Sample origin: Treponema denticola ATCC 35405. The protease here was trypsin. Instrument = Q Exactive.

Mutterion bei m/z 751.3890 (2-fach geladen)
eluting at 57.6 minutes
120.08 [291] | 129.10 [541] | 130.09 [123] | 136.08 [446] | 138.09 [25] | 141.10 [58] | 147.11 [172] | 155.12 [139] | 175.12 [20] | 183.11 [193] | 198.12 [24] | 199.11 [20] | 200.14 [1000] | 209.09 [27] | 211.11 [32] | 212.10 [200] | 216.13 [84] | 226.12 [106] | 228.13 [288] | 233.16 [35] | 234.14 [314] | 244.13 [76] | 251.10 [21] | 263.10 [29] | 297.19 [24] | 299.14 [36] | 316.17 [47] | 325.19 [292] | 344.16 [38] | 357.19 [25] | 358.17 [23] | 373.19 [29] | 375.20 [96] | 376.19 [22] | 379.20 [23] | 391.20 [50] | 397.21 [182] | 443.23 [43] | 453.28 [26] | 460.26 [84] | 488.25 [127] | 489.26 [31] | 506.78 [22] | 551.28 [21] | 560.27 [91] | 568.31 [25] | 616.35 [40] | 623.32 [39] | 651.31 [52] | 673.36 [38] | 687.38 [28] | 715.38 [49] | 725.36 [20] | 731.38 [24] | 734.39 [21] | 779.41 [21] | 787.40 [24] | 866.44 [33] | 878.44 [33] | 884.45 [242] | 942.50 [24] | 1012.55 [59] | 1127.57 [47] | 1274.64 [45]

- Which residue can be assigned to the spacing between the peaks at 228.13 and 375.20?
  The match is phenylalanine (F): gap 147.07, residue mass 147.07.

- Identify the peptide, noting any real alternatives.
  1. NLFDKPNLYYSK, probability 0.99

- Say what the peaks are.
  y1: 147.11
y2: 234.14
y3: 397.21
y4: 560.27
y5: 673.36
y6: 787.40
y7: 884.45
y8: 1012.55
y8++: 506.78
y9: 1127.57
y10: 1274.64
b2: 228.13
b3: 375.20
b6: 715.38
b8: 942.50
y1-H2O: 129.10
y1-NH3: 130.09
y2-H2O: 216.13
y3-H2O: 379.20
y7-H2O: 866.44
b2-NH3: 211.11
b3-H2O: 357.19
b3-NH3: 358.17
a2: 200.14
a6: 687.38
int. PN: 212.10
int. DK: 244.13
int. YS: 251.10
int. FD: 263.10
int. PNL: 325.19
int. FDK: 391.20
int. KPNL: 453.28
int. FDKP: 488.25
int. PNLYY: 651.31
imm. F: 120.08
imm. Y: 136.08

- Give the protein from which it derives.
  TldD/PmbA family protein (TDE_1293, Q73N62), residues 196 to 207.